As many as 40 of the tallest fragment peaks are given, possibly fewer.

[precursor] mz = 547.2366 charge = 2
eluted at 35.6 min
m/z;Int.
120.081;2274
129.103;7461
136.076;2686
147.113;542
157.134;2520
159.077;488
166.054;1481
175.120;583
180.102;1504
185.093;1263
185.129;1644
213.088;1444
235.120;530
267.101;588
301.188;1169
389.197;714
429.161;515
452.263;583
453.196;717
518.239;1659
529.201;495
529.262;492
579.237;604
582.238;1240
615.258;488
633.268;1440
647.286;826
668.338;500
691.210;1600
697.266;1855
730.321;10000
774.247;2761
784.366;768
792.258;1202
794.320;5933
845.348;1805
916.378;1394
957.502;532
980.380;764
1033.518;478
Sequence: IADPDEMRM[Oxidation] [very likely, 90%]; IADPDEM[Oxidation]RM [long shot, 5%]
PTMs: oxidation on M9
Monoisotopic mass: 1092.4580 Da
Matched intensity: 48%
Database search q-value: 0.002
Protein: Protein fem-1 homolog C (FEM1C, Q96JP0)
Position in protein: 312-320
Organism: Homo sapiens
Precursor neutral mass: 1092.459 Da
Stretches of unproven order: M7-R8
Matched peaks (first sequence):
y1	166.054
y3	453.196
y4	582.238
y5	697.266
y6	794.320
y8	980.380
b2	185.129
y3-CH4SO	389.197
y4-CH4SO	518.239
y5-CH4SO	633.268
y6-CH4SO	730.321
y7-CH4SO	845.348
a2	157.134

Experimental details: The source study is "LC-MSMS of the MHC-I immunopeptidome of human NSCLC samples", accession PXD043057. The sample was taken from Homo sapiens. Conditions of this sample: material: lung tumor tissue; clinical group: non-small cell lung carcinoma; extract: MHC class I immunoprecipitation (W6/32), eluted peptides. The peptides went into the measurement without being digested by a protease. Instrument for these spectra: orbitrap.